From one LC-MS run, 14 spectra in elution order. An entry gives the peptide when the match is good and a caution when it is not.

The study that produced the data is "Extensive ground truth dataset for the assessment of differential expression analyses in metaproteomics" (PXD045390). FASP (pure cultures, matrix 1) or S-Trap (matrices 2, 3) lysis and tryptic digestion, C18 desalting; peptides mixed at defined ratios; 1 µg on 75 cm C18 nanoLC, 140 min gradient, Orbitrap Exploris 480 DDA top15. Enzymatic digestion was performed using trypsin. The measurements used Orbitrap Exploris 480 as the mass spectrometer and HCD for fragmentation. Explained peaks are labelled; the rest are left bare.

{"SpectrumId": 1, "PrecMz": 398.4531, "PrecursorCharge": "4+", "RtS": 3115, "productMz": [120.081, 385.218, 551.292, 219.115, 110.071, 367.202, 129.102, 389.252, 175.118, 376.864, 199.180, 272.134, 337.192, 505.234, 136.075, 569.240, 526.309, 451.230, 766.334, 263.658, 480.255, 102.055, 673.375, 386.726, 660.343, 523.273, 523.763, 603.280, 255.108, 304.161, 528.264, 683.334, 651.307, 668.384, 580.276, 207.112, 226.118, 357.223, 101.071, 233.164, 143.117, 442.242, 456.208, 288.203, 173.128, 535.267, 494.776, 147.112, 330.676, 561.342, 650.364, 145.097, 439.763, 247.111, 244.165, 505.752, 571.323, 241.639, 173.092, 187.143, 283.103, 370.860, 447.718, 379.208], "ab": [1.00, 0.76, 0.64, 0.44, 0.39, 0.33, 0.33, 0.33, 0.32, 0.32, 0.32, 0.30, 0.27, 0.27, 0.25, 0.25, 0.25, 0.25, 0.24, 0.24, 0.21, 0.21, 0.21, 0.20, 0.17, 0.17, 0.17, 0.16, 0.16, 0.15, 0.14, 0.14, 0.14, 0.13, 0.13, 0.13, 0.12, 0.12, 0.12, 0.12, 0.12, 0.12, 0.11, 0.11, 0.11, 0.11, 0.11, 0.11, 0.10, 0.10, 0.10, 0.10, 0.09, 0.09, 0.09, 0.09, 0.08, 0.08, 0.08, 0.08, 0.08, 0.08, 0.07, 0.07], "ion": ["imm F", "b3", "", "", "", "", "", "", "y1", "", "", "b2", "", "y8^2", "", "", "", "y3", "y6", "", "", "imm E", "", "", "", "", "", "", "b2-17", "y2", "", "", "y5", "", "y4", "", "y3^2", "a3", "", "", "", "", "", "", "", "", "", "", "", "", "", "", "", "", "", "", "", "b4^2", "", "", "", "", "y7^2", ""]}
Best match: DRIPVDKDAEFER picked at isotope +1
Confidence: 0.99
Monoisotopic mass: 1588.7845 Da | Backbone bonds with an ion: 11 of 12 | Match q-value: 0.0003 | Neutral mass: 1589.783 Da (M+1 peak)

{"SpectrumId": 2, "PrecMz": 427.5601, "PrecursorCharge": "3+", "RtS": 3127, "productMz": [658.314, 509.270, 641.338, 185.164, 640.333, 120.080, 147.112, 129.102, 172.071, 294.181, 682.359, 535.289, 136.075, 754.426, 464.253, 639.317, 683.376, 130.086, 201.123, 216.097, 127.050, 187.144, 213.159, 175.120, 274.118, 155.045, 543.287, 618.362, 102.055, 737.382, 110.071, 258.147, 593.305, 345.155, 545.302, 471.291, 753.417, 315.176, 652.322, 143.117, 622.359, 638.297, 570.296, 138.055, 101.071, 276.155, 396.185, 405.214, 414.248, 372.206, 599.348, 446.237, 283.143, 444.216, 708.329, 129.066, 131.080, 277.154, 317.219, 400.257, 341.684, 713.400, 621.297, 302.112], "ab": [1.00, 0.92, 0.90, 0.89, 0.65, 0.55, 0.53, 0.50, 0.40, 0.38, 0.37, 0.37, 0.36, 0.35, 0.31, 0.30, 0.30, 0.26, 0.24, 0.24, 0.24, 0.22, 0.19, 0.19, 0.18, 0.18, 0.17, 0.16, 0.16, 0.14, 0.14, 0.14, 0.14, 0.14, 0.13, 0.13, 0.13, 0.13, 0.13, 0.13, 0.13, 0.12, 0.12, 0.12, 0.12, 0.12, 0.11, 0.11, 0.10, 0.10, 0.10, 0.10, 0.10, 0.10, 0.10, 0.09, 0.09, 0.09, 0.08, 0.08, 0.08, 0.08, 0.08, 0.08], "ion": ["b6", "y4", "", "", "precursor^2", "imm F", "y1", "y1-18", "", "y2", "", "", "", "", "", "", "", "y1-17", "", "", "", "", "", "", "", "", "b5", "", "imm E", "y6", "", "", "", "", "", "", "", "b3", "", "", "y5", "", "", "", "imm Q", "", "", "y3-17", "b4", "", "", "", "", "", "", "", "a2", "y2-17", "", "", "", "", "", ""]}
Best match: GTRVEDISQFK picked at isotope +1
Confidence: 0.99
Monoisotopic mass: 1278.6568 Da | Backbone bonds with an ion: 7 of 10 | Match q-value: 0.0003 | Neutral mass: 1279.658 Da (M+1 peak)

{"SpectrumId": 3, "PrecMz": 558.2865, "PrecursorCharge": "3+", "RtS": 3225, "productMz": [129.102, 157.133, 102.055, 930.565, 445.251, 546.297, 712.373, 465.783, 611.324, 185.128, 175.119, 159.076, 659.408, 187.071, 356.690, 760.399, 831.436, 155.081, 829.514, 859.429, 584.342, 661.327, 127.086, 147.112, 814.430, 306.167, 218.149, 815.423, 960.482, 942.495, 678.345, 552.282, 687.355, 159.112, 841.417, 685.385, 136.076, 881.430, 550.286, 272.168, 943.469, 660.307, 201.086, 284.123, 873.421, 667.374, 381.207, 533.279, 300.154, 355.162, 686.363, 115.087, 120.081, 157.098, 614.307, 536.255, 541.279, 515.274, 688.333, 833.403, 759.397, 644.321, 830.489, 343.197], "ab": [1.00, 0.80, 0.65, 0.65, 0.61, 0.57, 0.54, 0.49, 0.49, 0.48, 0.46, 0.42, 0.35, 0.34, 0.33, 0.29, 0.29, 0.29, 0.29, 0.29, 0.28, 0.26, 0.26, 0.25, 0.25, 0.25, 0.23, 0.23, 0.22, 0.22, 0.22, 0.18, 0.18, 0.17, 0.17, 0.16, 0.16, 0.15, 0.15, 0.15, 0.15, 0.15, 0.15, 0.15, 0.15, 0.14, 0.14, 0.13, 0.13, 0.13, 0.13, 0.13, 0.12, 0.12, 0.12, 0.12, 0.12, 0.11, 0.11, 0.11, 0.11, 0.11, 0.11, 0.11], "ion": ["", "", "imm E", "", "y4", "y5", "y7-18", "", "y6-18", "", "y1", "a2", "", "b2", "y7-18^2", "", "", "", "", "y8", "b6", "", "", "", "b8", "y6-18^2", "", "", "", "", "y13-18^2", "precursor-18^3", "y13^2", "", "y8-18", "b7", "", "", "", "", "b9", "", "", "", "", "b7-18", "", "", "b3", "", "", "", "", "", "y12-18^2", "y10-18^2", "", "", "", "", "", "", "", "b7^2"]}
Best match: DAIKGVTEETT[-18.0106]TGVNR
Confidence: 0.55
Lower-ranked matches: DAIKGVTEET[-18.0106]TTGVNR 0.30
Neutral mass: 1671.838 Da

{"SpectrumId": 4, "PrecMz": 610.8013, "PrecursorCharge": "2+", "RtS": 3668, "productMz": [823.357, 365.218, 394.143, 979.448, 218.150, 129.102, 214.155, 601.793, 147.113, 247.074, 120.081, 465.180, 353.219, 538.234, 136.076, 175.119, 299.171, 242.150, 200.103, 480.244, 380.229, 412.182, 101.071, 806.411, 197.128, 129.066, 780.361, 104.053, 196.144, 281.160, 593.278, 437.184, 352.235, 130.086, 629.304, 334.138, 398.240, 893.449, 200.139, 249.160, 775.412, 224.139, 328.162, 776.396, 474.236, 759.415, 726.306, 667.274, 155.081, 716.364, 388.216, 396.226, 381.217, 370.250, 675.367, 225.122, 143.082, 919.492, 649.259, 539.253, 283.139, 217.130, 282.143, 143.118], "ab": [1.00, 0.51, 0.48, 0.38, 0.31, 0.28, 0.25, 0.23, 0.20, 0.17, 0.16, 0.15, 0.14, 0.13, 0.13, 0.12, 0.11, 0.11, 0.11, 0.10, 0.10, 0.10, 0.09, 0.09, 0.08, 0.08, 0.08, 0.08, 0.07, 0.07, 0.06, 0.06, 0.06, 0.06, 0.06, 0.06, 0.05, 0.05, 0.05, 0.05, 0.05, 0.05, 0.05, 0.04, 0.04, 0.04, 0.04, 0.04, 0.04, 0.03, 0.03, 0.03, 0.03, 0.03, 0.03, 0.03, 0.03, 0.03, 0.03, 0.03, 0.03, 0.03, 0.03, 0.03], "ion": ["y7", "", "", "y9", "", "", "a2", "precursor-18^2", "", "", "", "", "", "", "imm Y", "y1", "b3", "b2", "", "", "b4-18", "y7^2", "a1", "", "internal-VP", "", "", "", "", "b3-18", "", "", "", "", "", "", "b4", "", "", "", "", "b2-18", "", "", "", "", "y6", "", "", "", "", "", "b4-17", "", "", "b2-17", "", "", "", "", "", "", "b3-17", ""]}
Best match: QIGVPDSAYDR
Confidence: 0.99
Monoisotopic mass: 1219.5833 Da | Backbone bonds with an ion: 5 of 10 | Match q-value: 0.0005 | Neutral mass: 1219.588 Da

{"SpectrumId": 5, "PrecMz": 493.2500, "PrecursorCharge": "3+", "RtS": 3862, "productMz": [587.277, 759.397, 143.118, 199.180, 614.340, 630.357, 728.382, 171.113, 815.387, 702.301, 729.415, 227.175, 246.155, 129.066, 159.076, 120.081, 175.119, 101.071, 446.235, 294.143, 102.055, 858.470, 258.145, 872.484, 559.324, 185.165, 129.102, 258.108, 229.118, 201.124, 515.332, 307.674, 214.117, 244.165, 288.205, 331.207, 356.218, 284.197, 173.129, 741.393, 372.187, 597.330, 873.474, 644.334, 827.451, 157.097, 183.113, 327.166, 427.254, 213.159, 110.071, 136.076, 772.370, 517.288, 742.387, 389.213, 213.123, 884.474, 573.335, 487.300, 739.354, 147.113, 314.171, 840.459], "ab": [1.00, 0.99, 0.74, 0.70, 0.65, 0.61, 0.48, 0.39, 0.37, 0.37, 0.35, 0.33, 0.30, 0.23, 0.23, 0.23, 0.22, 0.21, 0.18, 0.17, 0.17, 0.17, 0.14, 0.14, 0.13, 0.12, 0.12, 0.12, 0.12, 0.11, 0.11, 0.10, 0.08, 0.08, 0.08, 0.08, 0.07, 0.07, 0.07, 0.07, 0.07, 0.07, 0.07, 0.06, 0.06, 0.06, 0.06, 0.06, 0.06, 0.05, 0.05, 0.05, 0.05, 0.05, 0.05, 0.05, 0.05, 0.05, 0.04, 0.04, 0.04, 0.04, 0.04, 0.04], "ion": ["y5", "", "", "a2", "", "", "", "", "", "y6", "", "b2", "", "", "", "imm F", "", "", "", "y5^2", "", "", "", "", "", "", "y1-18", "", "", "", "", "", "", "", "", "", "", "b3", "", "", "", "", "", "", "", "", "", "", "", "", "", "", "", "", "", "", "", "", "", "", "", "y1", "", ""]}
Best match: LLGDKFTDDPNNK picked at isotope +1
Confidence: 0.40
Neutral mass: 1476.728 Da (M+1 peak)

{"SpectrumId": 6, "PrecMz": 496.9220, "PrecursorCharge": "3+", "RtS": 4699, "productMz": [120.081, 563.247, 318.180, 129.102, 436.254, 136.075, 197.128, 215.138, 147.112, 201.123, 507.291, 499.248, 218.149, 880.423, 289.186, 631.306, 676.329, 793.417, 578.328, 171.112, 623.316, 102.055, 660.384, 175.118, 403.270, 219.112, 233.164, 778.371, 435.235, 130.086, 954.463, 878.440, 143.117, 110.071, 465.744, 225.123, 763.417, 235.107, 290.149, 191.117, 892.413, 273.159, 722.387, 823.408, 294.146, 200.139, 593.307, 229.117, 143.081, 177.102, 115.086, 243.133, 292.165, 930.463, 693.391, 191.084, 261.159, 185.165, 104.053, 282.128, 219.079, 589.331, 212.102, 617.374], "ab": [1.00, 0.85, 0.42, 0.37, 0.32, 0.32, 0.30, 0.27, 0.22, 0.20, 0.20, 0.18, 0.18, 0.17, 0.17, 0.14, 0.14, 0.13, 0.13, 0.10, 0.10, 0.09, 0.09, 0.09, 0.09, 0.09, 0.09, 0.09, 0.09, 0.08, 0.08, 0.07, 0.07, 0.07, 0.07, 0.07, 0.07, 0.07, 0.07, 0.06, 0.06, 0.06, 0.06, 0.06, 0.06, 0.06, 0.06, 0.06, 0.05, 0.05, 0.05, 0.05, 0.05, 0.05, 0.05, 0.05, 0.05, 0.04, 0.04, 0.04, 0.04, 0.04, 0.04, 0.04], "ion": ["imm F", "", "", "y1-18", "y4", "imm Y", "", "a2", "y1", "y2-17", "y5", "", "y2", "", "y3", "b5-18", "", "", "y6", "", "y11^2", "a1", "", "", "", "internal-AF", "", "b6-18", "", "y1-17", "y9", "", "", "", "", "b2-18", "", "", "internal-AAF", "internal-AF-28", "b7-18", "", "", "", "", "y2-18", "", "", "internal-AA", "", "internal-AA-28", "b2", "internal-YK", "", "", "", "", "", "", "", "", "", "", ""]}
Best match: ELYKDFNAAFAAK picked at isotope +1
Confidence: 0.99
Monoisotopic mass: 1486.7456 Da | Backbone bonds with an ion: 8 of 12 | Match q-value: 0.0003 | Neutral mass: 1487.744 Da (M+1 peak)

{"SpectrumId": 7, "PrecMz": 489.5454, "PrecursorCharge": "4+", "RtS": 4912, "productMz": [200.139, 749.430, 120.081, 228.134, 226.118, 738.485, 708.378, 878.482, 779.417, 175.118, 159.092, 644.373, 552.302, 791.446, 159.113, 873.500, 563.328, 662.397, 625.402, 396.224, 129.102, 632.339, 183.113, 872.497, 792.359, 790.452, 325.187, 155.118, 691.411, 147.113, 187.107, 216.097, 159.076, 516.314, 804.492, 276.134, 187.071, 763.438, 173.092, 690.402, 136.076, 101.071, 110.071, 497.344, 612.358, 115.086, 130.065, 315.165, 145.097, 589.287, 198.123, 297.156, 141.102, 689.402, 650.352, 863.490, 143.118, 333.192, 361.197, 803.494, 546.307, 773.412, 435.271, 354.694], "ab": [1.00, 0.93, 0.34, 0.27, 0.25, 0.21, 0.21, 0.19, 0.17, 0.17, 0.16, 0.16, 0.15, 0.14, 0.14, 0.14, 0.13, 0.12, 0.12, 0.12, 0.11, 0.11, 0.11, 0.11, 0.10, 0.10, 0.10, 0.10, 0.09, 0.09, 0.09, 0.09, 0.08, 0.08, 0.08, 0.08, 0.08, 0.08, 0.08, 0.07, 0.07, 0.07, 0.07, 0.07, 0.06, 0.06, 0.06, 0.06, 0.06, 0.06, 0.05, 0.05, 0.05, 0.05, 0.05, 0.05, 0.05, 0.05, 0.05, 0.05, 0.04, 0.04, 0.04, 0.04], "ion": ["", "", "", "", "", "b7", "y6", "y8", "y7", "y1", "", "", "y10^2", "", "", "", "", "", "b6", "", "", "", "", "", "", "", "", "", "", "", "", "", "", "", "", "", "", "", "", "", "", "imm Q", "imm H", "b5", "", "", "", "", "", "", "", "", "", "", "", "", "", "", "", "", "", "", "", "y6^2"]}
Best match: GKVVIQLLPQVAPEHVAR picked at isotope +1
Confidence: 0.90
Monoisotopic mass: 1953.1524 Da | Backbone bonds with an ion: 8 of 17 | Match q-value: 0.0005 | Neutral mass: 1954.152 Da (M+1 peak)

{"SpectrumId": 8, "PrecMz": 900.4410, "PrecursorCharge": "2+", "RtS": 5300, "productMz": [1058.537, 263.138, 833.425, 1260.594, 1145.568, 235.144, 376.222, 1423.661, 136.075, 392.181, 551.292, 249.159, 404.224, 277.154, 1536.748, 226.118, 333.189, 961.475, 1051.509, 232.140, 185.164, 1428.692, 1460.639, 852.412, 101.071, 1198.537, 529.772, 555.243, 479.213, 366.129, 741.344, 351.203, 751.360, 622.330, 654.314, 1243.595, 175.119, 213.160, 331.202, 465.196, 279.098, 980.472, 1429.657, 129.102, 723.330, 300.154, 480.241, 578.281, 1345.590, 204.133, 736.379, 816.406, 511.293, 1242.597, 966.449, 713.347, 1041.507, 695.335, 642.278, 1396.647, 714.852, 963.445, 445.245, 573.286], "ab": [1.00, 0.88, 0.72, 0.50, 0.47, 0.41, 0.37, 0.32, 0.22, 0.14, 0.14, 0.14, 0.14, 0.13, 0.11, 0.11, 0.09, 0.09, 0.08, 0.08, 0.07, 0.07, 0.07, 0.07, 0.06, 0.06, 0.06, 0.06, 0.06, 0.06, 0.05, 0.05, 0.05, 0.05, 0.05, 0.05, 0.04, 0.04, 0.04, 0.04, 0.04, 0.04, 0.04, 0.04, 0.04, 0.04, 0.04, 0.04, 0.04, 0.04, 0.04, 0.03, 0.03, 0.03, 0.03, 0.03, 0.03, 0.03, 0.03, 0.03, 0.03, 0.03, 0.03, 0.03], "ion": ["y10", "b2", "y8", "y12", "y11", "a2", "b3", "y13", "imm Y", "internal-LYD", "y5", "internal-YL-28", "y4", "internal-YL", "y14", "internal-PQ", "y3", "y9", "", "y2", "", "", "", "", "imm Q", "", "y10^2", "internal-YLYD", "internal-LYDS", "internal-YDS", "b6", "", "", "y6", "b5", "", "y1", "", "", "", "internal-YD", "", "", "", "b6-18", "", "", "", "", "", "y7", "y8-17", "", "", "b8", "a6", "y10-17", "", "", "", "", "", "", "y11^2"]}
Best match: VYLYDSPQPNAFATGR picked at isotope +1
Confidence: 0.99
Monoisotopic mass: 1797.8686 Da | Backbone bonds with an ion: 14 of 15 | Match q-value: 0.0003 | Neutral mass: 1798.867 Da (M+1 peak)

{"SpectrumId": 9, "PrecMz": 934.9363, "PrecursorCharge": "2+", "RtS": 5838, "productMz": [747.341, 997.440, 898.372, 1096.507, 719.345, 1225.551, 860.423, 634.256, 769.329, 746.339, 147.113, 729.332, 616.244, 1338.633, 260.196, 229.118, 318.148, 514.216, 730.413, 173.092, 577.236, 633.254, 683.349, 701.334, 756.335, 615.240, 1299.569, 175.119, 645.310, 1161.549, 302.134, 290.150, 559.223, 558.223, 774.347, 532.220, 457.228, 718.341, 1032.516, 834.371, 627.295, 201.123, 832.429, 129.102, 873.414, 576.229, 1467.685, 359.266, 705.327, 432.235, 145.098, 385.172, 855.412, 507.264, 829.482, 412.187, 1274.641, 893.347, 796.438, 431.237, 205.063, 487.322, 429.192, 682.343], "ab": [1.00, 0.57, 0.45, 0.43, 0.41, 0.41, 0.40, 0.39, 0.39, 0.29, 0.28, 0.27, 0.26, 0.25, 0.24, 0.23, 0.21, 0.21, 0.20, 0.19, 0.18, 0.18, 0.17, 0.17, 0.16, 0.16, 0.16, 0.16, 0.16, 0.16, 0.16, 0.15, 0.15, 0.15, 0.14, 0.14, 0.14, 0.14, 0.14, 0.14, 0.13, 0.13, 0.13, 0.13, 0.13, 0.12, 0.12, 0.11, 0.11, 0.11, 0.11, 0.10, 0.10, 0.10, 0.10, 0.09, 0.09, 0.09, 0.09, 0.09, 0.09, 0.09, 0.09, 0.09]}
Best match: no reliable match
Neutral mass: 1867.858 Da

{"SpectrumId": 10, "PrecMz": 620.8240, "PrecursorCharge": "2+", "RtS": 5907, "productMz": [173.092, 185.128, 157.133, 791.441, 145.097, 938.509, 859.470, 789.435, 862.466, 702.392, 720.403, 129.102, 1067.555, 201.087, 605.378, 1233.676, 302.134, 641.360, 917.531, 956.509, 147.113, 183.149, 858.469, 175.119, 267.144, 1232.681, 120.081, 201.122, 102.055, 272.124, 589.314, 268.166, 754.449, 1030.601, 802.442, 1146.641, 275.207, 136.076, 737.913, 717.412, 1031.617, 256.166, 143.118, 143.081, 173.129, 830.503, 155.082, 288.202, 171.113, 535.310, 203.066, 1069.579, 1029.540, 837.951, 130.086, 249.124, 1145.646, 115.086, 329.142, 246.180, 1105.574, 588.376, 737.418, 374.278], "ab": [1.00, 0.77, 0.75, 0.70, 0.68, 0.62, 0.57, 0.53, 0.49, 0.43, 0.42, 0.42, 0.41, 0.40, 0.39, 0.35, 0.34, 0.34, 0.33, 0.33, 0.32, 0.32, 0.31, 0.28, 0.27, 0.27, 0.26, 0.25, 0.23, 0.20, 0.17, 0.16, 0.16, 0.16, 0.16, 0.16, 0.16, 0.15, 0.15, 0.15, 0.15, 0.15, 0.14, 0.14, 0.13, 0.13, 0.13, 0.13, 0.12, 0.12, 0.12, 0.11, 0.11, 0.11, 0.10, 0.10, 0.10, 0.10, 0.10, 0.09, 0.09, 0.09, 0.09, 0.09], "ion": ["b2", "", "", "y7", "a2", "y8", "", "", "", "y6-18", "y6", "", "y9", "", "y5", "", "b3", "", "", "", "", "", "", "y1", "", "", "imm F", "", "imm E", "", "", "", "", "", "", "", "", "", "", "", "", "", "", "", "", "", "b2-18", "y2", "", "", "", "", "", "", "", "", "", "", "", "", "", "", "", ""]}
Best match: TAEFADGFIIR picked at isotope +1
Confidence: 0.99
Monoisotopic mass: 1238.6295 Da | Backbone bonds with an ion: 7 of 10 | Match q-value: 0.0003 | Neutral mass: 1239.633 Da (M+1 peak)

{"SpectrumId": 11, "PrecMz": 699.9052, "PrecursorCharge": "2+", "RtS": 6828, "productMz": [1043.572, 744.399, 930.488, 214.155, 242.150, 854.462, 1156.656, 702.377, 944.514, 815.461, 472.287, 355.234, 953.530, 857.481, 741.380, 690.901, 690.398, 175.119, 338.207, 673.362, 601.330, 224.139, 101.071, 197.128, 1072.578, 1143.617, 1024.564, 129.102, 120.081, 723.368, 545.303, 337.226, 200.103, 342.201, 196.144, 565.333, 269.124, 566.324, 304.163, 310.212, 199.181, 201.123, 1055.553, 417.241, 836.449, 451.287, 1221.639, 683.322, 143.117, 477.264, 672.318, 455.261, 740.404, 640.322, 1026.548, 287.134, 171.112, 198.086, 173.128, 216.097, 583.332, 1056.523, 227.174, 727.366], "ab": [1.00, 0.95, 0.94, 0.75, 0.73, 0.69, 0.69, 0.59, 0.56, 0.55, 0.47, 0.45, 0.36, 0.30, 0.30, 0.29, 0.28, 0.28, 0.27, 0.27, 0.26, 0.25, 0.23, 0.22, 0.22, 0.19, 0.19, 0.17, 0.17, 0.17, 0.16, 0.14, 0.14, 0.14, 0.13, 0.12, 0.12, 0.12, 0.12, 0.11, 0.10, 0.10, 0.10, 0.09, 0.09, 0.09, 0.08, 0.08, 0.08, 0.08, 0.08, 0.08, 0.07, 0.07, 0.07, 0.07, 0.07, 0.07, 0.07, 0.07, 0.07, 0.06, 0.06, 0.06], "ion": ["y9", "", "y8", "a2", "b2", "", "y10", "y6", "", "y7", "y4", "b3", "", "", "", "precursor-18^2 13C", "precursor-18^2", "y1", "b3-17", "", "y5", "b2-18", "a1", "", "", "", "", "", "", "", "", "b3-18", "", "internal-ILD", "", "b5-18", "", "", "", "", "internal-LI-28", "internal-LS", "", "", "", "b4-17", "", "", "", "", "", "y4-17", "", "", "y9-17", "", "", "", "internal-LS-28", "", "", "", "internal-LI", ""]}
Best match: QLILDLTEPLSR picked at isotope +1
Confidence: 0.99
Monoisotopic mass: 1396.7926 Da | Backbone bonds with an ion: 8 of 11 | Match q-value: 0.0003 | Neutral mass: 1397.796 Da (M+1 peak)

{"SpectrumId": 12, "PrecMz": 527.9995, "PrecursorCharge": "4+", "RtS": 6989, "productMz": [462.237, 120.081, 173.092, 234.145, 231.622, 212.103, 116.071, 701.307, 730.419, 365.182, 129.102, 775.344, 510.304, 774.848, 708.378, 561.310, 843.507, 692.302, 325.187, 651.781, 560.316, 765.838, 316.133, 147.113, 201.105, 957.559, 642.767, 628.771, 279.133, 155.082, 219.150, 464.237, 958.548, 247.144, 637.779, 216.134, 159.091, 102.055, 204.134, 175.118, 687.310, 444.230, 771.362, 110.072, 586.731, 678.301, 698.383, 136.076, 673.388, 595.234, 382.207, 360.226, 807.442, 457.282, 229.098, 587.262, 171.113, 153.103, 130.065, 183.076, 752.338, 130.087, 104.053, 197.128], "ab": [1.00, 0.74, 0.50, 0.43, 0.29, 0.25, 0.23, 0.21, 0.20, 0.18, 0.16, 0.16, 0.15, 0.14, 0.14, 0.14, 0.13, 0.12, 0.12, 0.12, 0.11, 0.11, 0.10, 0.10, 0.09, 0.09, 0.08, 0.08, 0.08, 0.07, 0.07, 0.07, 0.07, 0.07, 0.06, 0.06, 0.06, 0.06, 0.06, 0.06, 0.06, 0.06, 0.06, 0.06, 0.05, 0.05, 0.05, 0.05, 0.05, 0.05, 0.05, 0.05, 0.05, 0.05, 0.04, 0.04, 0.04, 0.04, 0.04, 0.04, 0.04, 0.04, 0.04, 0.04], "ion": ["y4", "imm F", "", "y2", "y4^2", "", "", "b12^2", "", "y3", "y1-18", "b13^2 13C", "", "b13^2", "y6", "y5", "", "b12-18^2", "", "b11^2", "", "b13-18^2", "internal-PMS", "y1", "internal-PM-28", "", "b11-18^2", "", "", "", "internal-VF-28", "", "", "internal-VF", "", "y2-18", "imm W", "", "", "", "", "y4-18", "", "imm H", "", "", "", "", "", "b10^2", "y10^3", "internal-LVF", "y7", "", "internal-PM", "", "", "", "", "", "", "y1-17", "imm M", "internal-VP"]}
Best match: EAPWNTLDHSLVFVPMSK and a calcium ion in place of two protons (+37.947 Da), position not fixed by the fragments
Confidence: 0.90
Neutral mass: 2107.969 Da

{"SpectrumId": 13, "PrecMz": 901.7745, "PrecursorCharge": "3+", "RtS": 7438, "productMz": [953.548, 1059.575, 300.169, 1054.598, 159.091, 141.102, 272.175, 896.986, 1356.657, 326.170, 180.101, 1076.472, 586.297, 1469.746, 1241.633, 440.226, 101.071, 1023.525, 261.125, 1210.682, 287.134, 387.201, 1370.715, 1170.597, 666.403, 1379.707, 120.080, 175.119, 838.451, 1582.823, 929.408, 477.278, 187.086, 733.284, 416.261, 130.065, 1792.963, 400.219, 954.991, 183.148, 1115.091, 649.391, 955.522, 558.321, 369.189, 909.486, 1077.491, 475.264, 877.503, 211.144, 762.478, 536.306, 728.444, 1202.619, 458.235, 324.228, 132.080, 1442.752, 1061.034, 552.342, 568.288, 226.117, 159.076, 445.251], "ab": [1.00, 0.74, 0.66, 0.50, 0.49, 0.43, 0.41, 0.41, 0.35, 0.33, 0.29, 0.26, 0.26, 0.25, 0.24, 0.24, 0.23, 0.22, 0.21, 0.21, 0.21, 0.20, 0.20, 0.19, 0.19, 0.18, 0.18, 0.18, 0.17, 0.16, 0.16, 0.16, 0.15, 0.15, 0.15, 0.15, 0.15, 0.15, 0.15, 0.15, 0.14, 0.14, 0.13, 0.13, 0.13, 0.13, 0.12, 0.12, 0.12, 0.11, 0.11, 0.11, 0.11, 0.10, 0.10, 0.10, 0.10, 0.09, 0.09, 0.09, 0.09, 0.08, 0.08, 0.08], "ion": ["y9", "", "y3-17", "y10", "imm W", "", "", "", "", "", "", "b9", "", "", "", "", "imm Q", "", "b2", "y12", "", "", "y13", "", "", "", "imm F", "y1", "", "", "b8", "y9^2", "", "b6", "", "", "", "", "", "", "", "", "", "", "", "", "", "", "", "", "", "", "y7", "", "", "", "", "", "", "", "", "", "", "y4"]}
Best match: IM[+15.9949]PDEMPVFWAC[+57.0215]GVTPQAVIQAAR
Confidence: 0.80
Lower-ranked matches: IMPDEM[+15.9949]PVFWAC[+57.0215]GVTPQAVIQAAR 0.10
Neutral mass: 2702.302 Da

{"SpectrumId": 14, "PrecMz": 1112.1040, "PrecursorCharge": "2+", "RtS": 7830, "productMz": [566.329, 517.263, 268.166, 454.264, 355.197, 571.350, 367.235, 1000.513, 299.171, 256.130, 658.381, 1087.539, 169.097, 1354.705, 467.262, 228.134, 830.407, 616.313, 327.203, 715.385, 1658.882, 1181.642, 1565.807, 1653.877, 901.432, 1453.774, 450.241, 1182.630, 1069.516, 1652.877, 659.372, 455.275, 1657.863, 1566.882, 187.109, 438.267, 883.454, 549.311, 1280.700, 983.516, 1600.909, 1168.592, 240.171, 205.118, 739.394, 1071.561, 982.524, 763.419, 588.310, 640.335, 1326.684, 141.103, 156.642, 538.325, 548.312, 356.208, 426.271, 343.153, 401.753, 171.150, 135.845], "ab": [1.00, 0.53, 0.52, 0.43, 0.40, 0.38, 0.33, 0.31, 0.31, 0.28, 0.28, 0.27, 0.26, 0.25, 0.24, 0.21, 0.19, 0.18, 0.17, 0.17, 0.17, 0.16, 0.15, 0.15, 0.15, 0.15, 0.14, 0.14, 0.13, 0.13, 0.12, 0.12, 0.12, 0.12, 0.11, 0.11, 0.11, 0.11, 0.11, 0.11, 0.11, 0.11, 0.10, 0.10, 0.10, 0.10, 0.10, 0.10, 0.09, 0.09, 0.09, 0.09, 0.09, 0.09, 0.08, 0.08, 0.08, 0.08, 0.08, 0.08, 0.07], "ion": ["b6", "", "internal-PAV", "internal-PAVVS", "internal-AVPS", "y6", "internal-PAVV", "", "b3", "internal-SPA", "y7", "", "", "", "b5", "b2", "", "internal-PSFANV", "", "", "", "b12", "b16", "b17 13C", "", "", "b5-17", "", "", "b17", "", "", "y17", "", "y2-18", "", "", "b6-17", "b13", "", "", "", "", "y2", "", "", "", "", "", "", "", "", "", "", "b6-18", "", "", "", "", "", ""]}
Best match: VQAPAVPSFANVVDAVSPAVVSV
Confidence: 0.90
Monoisotopic mass: 2222.1947 Da | Backbone bonds with an ion: 9 of 22 | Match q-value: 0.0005 | Neutral mass: 2222.193 Da